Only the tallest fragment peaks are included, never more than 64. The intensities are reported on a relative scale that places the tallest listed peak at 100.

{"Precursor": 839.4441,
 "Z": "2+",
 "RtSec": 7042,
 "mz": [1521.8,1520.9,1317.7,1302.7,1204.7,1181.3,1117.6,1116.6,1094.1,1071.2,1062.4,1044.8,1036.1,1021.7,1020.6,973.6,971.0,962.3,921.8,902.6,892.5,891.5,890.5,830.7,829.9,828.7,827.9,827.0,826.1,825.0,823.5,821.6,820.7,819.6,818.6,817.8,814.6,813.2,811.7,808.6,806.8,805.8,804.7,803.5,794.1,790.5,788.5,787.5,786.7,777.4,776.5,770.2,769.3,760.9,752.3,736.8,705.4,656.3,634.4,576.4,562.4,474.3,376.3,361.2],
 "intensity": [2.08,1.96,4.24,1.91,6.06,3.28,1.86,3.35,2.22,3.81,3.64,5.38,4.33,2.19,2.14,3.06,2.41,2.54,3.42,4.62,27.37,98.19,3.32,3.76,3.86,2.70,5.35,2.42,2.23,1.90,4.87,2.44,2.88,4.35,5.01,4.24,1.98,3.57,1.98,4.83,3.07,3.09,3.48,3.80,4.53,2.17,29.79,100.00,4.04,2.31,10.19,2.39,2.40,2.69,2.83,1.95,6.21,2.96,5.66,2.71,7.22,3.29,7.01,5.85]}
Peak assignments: 376.3 y1; 562.4 y2; 787.5 y4; 902.6 y5; 973.6 y6; 1044.8 y7; 1204.7 y8; 1317.7 y9; 361.2 b1; 474.3 b2; 634.4 b3; 705.4 b4; 776.5 b5; 891.5 b6; 1116.6 b8; 1302.7 b9; 777.4 b5 iso1; 788.5 y4 iso1; 892.5 b6 iso1; 1117.6 b8 iso1
Sequences that fit:
1. [TMT6plex]-MLC[Carbamidomethyl]AADPQWK[TMT6plex] | 99%
Chemical formula: C69[13C]8H122N16[15N]2O19S2
Cleavages seen: 8 of 9
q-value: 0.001
Protein match: Urokinase-type plasminogen activator (PLAU, P00749)

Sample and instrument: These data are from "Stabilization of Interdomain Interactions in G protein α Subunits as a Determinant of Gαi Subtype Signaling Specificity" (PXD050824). Source species: Homo sapiens. Digestion protease: trypsin. The instrument was Orbitrap Fusion, and the fragmentation method was CID. Fragment tolerance: 0.5 m/z.